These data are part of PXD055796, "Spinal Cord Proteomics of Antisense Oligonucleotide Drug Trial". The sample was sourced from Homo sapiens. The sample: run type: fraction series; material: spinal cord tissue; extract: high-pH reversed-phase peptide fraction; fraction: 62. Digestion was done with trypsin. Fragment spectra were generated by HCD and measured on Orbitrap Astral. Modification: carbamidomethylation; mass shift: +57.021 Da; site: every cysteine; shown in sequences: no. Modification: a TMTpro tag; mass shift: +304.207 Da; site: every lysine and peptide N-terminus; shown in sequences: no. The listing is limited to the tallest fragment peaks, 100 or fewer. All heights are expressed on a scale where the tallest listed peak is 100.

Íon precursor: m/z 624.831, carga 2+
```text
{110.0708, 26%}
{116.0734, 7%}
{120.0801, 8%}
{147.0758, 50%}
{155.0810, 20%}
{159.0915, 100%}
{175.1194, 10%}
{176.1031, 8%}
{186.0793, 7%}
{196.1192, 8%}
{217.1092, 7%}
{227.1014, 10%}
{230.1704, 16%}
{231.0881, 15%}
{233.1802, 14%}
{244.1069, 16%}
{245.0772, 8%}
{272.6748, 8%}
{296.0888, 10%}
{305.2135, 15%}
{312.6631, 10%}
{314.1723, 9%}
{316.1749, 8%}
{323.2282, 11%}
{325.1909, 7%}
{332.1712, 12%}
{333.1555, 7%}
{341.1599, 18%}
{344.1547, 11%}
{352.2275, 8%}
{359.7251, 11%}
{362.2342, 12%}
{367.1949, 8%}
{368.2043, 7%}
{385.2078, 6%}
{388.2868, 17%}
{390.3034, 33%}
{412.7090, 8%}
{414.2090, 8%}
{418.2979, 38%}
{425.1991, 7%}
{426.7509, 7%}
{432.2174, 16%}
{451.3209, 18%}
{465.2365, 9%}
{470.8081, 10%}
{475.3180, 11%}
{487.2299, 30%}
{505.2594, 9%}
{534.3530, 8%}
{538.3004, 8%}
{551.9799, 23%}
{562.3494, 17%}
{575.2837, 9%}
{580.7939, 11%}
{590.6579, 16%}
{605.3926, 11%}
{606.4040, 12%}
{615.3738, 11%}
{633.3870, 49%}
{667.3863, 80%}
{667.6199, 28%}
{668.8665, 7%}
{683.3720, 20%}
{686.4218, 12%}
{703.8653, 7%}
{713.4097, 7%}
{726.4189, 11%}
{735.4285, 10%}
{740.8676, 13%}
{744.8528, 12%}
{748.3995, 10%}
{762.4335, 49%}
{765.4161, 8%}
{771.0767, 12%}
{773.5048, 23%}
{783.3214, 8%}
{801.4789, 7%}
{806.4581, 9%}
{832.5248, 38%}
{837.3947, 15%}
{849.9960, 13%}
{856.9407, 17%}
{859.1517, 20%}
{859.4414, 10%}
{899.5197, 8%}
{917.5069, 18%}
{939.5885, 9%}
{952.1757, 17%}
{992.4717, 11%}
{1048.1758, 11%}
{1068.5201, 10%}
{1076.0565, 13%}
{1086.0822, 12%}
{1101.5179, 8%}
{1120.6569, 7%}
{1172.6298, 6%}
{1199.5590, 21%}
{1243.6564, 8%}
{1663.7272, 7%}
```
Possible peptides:
- GLSAEPGWQ (confident, 99%)
PTMs: only the fixed ones; Elemental formula: C50[13C]7H86N12[15N]2O17; Monoisotopic mass: 1247.6471 Da; Explained intensity: 26%; Cleavages seen: 7 of 8; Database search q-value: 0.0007; Protein match: Chromogranin-A (CHGA, P10645); Taxon: Homo sapiens; Specificity: one end was not made by the enzyme; Residues whose order the peaks leave open: P6-G7
Interpreted peaks:
147.08,y1
333.16,y2
487.23,y4
362.23,b1
475.32,b2
562.35,b3
633.39,b4
762.43,b5
615.37,b4-H2O
534.35,a3
605.39,a4
341.16,internal-PGW
159.09,Imm-W
305.21,intact tag